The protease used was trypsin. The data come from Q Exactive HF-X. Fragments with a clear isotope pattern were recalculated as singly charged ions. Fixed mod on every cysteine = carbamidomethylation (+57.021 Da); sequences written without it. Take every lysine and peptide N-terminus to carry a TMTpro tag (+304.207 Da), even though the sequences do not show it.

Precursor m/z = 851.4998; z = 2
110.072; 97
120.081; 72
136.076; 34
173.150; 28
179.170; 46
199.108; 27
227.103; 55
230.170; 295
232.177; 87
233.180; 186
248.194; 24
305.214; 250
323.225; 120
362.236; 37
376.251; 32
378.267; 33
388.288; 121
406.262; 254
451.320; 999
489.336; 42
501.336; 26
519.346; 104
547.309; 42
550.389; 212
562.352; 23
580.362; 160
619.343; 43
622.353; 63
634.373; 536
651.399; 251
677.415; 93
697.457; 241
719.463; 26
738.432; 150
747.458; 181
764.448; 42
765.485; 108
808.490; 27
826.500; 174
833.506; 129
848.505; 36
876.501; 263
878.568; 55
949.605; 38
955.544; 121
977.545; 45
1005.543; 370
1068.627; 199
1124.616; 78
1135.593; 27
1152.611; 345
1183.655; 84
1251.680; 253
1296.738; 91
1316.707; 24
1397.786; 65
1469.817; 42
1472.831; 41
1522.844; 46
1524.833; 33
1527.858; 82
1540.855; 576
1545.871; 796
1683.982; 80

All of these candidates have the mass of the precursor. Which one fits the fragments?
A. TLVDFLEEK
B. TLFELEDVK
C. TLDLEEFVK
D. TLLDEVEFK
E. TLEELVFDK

C.

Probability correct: 99%
Annotated peaks:
- immonium F, 120.081
- whole tag, 305.214
- a_1+, 378.267
- b_1+, 406.262
- y_1+, 451.320
- b_2-H2O+, 501.336
- b_2+, 519.346
- y_2+, 550.389
- b_3+, 634.373
- y_3+, 697.457
- a_4+, 719.463
- b_4+, 747.458
- y_4-H2O+, 808.490
- y_4+, 826.500
- a_5+, 848.505
- b_5+, 876.501
- y_5+, 955.544
- a_6+, 977.545
- b_6+, 1005.543
- y_6+, 1068.627
- a_7+, 1124.616
- b_7+, 1152.611
- y_7+, 1183.655
- b_8+, 1251.680
- y_8+, 1296.738